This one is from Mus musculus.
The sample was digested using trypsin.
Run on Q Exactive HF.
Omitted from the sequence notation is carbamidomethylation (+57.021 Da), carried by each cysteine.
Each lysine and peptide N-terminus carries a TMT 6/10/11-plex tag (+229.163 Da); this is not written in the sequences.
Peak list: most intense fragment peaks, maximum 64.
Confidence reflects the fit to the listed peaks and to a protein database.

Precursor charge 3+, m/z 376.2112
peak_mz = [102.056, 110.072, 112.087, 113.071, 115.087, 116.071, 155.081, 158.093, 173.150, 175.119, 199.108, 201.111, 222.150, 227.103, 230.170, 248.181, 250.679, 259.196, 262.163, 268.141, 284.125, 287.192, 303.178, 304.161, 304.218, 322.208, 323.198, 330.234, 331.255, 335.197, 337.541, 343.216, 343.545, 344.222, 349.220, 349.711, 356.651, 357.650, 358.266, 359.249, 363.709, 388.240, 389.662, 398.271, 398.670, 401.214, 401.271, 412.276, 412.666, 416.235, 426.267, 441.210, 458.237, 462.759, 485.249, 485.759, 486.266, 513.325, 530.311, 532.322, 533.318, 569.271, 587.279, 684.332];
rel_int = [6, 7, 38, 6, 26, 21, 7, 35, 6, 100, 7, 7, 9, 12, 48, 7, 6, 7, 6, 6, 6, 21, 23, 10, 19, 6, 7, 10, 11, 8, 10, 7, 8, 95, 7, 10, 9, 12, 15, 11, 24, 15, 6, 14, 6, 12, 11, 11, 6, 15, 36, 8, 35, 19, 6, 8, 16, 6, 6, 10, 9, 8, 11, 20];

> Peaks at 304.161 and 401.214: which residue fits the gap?
Taking the difference yields 97.053, in agreement with proline (P), residue mass 97.053.

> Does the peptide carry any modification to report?
No reportable modification.

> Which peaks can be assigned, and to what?
ion	m/z
y1	175.119
y2	304.161
y3	401.214
y3²⁺	201.111
y4	458.237
y5	587.279
y6	684.332
b1	287.192
b2²⁺	222.150
b4²⁺	335.197
b5²⁺	363.709
y1-NH3	158.093
y4-NH3	441.210
y5-H2O	569.271
b2-NH3	426.267
b3-NH3²⁺	262.163
a1	259.196
PEG internal	284.125
immonium E	102.056
immonium R-NH3	112.087
cleaved tag	230.170

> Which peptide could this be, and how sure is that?
GRPEGPER (prob. 99%)